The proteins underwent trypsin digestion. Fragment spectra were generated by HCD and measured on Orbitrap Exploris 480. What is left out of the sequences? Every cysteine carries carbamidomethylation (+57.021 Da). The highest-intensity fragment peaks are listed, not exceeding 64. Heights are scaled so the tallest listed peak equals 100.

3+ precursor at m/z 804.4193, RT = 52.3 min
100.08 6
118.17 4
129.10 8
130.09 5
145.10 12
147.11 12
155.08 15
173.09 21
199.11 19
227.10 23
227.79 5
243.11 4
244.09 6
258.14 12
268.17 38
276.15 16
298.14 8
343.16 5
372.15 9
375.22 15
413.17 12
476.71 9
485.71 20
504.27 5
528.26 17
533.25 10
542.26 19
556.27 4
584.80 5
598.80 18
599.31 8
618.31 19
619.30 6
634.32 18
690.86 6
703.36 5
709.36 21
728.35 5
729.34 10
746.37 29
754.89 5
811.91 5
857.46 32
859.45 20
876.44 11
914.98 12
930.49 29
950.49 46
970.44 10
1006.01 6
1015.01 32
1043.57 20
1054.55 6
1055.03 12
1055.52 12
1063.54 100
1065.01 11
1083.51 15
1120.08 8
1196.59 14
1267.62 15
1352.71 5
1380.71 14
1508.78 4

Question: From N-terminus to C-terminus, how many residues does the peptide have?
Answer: It has 22 residues.

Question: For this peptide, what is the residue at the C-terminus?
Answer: Lysine, written K.

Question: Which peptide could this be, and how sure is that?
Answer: ATLPEADGERQSILAIQNEVEK
Assignment confidence: 99%

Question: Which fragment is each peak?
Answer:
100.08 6 unassigned
118.17 4 unassigned
129.10 8 y1-H2O+
130.09 5 y1-NH3+
145.10 12 a2+
147.11 12 y1+
155.08 15 b2-H2O+
173.09 21 b2+
199.11 19 int(PE-CO)
227.10 23 int(PE)
227.79 5 unassigned
243.11 4 int(QN)
244.09 6 int(NE)
258.14 12 y2-H2O+
268.17 38 b3-H2O+
276.15 16 y2+
298.14 8 int(PEA)
343.16 5 int(NEV)
372.15 9 int(QNE)
375.22 15 y3+
413.17 12 int(PEAD)
476.71 9 unassigned
485.71 20 unassigned
504.27 5 y4+
528.26 17 unassigned
533.25 10 unassigned
542.26 19 unassigned
556.27 4 unassigned
584.80 5 unassigned
598.80 18 unassigned
599.31 8 unassigned
618.31 19 y5+
619.30 6 unassigned
634.32 18 unassigned
690.86 6 unassigned
703.36 5 unassigned
709.36 21 y19+++
728.35 5 y6-H2O+
729.34 10 y6-NH3+
746.37 29 y6+
754.89 5 unassigned
811.91 5 unassigned
857.46 32 y15++
859.45 20 y7+
876.44 11 unassigned
914.98 12 y16++
930.49 29 y8+
950.49 46 y17++
970.44 10 unassigned
1006.01 6 y18-H2O++
1015.01 32 y18++
1043.57 20 y9+
1054.55 6 unassigned
1055.03 12 y19-NH3++
1055.52 12 unassigned
1063.54 100 y19++
1065.01 11 unassigned
1083.51 15 unassigned
1120.08 8 y20++
1196.59 14 unassigned
1267.62 15 unassigned
1352.71 5 unassigned
1380.71 14 unassigned
1508.78 4 unassigned